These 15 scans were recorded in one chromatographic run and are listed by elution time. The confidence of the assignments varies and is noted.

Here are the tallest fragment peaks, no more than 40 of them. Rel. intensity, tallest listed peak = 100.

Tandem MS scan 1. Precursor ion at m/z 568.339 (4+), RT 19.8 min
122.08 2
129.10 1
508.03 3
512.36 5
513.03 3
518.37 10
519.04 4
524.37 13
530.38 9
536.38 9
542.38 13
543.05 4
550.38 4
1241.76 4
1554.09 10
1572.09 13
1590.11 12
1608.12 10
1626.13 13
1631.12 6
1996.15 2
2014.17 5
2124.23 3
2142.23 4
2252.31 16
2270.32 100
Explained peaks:
m/z 1241.76: y12
m/z 2014.17: y19
m/z 2142.23: y20
m/z 1996.15: b20
m/z 2124.23: b21
m/z 129.10: y1-H2O
m/z 2270.32: prec
Best candidate: AGKSAKKDKDPVNKSGGKAKKK
Confidence: low

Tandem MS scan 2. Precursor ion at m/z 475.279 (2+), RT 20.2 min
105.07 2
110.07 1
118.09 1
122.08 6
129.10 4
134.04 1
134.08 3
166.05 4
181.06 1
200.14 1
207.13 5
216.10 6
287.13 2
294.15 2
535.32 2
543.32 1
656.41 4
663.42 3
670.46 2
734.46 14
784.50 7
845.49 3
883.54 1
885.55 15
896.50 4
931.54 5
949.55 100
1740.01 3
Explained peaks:
m/z 166.05: y1
m/z 294.15: y2
m/z 535.32: y4
m/z 663.42: y5
m/z 734.46: y6
m/z 216.10: b2
m/z 287.13: b3
m/z 543.32: b5
m/z 656.41: b6
m/z 784.50: b7
m/z 670.46: y6-CH4SO
m/z 845.49: y7-NH3
m/z 949.55: prec
Best candidate: SQAKKIKM(ox)
Confidence: very high

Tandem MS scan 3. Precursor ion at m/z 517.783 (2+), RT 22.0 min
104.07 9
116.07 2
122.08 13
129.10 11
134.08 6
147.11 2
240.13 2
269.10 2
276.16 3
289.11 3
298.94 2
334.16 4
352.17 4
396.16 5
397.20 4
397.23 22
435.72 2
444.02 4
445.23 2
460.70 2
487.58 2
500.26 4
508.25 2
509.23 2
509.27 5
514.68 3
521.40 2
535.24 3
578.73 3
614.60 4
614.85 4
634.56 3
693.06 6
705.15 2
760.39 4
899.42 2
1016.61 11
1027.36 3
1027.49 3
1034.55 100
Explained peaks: no ion series assigned
Best candidate: unknown

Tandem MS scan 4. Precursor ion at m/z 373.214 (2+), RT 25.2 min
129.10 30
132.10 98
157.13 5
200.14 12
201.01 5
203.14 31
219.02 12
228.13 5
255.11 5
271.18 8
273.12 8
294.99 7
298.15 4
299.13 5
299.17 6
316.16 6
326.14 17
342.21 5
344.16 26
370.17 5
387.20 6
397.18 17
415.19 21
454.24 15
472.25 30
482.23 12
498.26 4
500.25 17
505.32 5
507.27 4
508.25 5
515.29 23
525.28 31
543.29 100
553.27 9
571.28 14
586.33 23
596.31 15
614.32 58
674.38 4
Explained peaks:
m/z 132.10: y1
m/z 203.14: y2
m/z 674.38: y8
m/z 200.14: b2
m/z 271.18: b3
m/z 472.25: b6
m/z 543.29: b7
m/z 614.32: b8
m/z 454.24: b6-H2O
m/z 525.28: b7-H2O
m/z 596.31: b8-H2O
m/z 515.29: a7
m/z 586.33: a8
m/z 273.12: internal-AGGS
Best candidate: AKAGGSAAL
Confidence: high

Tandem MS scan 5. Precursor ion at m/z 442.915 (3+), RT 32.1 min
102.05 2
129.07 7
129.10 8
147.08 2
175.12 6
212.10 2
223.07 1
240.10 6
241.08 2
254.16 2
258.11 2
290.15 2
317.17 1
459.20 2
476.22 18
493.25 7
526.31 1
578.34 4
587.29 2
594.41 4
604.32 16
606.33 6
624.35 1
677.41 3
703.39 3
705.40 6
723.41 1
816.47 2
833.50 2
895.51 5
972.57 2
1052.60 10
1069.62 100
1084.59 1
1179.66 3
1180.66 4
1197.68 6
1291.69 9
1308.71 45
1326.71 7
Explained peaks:
m/z 175.12: y1
m/z 290.15: y2
m/z 476.22: y3
m/z 604.32: y4
m/z 703.39: y5
m/z 816.47: y6
m/z 972.57: y7
m/z 1069.62: y8
m/z 1197.68: y9
m/z 258.11: b2
m/z 624.35: b5
m/z 723.41: b6
m/z 459.20: y3-NH3
m/z 587.29: y4-NH3
m/z 1052.60: y8-NH3
m/z 526.31: y8-H2O++
m/z 1180.66: y9-NH3
m/z 240.10: b2-H2O
m/z 241.08: b2-NH3
m/z 493.25: b4-H2O
m/z 606.33: b5-H2O
m/z 705.40: b6-H2O
m/z 833.50: b7-H2O
m/z 102.05: a1
m/z 254.16: internal-PR
m/z 594.41: internal-PRIVK
Best candidate: EQPRIVKWDR
Confidence: very high

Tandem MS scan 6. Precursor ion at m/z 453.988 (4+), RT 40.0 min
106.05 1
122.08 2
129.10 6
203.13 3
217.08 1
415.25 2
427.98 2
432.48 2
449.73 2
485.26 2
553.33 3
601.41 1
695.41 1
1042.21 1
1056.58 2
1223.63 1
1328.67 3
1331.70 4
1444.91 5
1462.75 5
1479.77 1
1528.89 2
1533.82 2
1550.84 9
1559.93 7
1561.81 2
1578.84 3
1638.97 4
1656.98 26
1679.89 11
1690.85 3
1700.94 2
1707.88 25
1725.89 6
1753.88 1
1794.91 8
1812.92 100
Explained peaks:
m/z 106.05: y1
m/z 1328.67: y11
m/z 485.26: b4
m/z 1479.77: b12
m/z 1578.84: b13
m/z 1707.88: b14
m/z 217.08: y2-H2O
m/z 1331.70: b11-NH3
m/z 1462.75: b12-NH3
m/z 1561.81: b13-NH3
m/z 1690.85: b14-NH3
m/z 1550.84: a13
m/z 1679.89: a14
m/z 1812.92: prec
Best candidate: RRGDYRAFGRLMVES
Confidence: high

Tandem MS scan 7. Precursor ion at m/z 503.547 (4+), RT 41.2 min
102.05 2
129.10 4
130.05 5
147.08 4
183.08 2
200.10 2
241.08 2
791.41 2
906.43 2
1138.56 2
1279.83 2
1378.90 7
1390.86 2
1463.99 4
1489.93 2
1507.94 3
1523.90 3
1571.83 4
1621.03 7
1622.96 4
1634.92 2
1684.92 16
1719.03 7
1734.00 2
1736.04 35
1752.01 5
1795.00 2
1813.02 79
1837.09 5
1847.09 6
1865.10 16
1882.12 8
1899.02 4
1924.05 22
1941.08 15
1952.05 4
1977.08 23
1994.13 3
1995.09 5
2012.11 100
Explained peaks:
m/z 147.08: y1
m/z 1279.83: b12
m/z 1378.90: b13
m/z 1621.03: b15
m/z 1736.04: b16
m/z 1865.10: b17
m/z 130.05: y1-NH3
m/z 1795.00: y16-NH3
m/z 1719.03: b16-NH3
m/z 1847.09: b17-H2O
m/z 1837.09: a17
m/z 102.05: imm E
Best candidate: KARAGSVRLIKVVIEDEQ
Confidence: high

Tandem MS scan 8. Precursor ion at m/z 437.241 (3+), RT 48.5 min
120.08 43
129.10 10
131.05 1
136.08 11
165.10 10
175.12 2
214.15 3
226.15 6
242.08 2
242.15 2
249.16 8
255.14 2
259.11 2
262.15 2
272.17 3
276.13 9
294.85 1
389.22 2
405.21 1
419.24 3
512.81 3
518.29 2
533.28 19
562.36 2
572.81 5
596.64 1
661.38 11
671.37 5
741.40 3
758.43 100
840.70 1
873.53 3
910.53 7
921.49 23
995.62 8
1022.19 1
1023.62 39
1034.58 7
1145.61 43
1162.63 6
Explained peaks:
m/z 175.12: y1
m/z 272.17: y2
m/z 419.24: y3
m/z 533.28: y4
m/z 661.38: y5
m/z 758.43: y6
m/z 921.49: y7
m/z 1034.58: y8
m/z 1162.63: y9
m/z 276.13: b2
m/z 389.22: b3
m/z 255.14: y2-NH3
m/z 741.40: y6-NH3
m/z 1145.61: y9-NH3
m/z 259.11: b2-NH3
m/z 214.15: internal-QL-CO
m/z 226.15: internal-PK
m/z 242.15: internal-QL
m/z 405.21: internal-QLY
m/z 120.08: imm F
m/z 136.08: imm Y
Best candidate: FQLYPKNFPR
Confidence: very high

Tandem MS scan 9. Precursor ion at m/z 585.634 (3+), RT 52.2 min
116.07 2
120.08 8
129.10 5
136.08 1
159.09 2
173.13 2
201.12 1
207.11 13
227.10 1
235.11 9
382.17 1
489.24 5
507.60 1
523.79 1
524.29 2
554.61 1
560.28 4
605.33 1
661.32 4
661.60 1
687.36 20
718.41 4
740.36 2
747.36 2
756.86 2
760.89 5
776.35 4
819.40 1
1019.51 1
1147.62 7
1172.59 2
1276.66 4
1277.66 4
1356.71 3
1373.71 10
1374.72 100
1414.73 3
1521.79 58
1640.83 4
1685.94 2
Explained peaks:
m/z 523.79: y9++
m/z 1147.62: y10
m/z 1276.66: y11
m/z 1373.71: y12
m/z 687.36: y12++
m/z 760.89: y13++
m/z 507.60: y13+++
m/z 235.11: b2
m/z 382.17: b3
m/z 207.11: a2
m/z 120.08: imm F
m/z 1277.66: y11 isotope
Best candidate: SFFPETPVRTTMVSR
Confidence: high

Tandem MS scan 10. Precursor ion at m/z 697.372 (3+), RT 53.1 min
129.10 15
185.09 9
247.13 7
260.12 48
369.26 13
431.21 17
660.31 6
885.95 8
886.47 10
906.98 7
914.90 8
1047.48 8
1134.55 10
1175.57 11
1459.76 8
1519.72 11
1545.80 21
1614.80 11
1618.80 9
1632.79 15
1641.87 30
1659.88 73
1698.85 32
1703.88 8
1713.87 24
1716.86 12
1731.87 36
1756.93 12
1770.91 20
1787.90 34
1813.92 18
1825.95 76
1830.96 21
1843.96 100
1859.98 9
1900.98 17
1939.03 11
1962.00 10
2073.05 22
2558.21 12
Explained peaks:
m/z 247.13: y2
m/z 431.21: y4
m/z 1962.00: y17
m/z 1459.76: b12
m/z 1659.88: b14
m/z 1756.93: b15
m/z 1843.96: b16
m/z 1641.87: b14-H2O
m/z 1825.95: b16-H2O
m/z 1939.03: b17-H2O
m/z 185.09: internal-PS
Best candidate: KFSRSYQFSKSISLPSLD
Confidence: high
Another precursor seems to contribute: RVLPPNWKYESSTASALVA (3+), giving b3 369.26, b15 1716.86, b16 1787.90, b17 1900.98

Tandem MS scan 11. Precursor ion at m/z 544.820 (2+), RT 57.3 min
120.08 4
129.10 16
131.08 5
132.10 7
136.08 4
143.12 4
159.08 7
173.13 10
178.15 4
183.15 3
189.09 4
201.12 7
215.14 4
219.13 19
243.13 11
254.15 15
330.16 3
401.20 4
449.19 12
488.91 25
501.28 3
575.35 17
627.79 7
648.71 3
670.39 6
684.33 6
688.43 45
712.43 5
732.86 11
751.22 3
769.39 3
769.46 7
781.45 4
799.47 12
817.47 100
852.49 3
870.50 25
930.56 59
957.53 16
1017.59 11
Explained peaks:
m/z 132.10: y1
m/z 219.13: y2
m/z 575.35: y5
m/z 688.43: y6
m/z 817.47: y7
m/z 930.56: y8
m/z 1017.59: y9
m/z 159.08: b2
m/z 401.20: b4
m/z 670.39: b6
m/z 769.46: b7
m/z 870.50: b8
m/z 957.53: b9
m/z 201.12: y2-H2O
m/z 799.47: y7-H2O
m/z 254.15: b3-H2O
m/z 852.49: b8-H2O
m/z 131.08: a2
m/z 189.09: internal-TS
m/z 215.14: internal-IE-CO
m/z 243.13: internal-IE
m/z 330.16: internal-SIE
Best candidate: ASIELRVTSL
Confidence: very high

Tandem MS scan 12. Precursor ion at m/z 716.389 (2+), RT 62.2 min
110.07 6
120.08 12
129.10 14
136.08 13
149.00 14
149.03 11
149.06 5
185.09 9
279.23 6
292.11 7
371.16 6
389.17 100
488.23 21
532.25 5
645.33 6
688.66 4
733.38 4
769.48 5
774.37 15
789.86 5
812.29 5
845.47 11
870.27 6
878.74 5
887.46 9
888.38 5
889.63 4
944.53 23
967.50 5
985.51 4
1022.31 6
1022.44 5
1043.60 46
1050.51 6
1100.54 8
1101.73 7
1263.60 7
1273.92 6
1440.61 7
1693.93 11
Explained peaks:
m/z 292.11: y3
m/z 389.17: y4
m/z 488.23: y5
m/z 845.47: b7
m/z 944.53: b8
m/z 1043.60: b9
m/z 371.16: y4-H2O
m/z 185.09: internal-PS
m/z 120.08: imm F
Best candidate: FQKWAALVVPSGE
Confidence: high

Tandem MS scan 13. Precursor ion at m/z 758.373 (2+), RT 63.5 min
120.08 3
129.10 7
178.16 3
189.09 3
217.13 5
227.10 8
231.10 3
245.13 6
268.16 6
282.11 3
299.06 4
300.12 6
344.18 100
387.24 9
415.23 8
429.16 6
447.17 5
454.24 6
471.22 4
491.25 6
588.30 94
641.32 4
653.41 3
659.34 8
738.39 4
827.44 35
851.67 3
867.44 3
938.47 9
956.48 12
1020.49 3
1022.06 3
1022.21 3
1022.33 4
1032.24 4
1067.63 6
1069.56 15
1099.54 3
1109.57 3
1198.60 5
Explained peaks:
m/z 454.24: y5
m/z 827.44: y8
m/z 956.48: y9
m/z 1069.56: y10
m/z 1198.60: y11
m/z 447.17: b4
m/z 938.47: y9-H2O
m/z 641.32: y12-H2O++
m/z 300.12: b3-H2O
m/z 429.16: b4-H2O
m/z 189.09: a2
m/z 344.18: internal-TEL
Best candidate: DTTELEPYLHGGIA
Confidence: high

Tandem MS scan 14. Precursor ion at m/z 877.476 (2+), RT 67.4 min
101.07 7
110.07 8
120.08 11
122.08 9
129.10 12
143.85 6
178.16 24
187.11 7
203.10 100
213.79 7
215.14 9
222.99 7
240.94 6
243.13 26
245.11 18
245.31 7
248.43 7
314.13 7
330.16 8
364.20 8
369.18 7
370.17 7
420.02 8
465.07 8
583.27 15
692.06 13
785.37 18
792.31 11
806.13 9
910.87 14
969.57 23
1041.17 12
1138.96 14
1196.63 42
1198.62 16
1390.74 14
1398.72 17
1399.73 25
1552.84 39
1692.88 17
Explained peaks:
m/z 203.10: y2
m/z 785.37: y7
m/z 1398.72: y13
m/z 243.13: b2
m/z 969.57: b9
m/z 314.13: y3-H2O
m/z 215.14: a2
m/z 583.27: internal-PIDQE
m/z 101.07: imm Q
m/z 120.08: imm F
m/z 1399.73: y13 isotope
Best candidate: ELIPFVKAAPIDQEPS
Confidence: moderate

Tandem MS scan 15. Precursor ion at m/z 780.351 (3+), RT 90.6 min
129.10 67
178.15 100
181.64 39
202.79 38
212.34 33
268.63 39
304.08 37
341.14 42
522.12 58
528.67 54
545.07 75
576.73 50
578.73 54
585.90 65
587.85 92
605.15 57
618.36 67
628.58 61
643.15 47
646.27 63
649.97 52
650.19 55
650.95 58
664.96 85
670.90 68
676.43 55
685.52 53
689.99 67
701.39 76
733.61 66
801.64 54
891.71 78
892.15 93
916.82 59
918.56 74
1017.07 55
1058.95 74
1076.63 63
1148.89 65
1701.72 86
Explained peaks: no ion series assigned
Best candidate: no peptide assigned

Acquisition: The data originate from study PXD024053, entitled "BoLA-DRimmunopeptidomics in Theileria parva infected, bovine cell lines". Sample: Bos taurus. Cell lysis, BoLA-I depletion then BoLA-DR immunoaffinity capture (ILA-21), acid elution, RP-HPLC fractionation with odd/even pooling; nanoLC-MS/MS on PepMap C18, HCD top20 on Orbitrap Fusion Lumos or Q Exactive HF-X. The peptides under study were measured in the absence of a protease digestion step.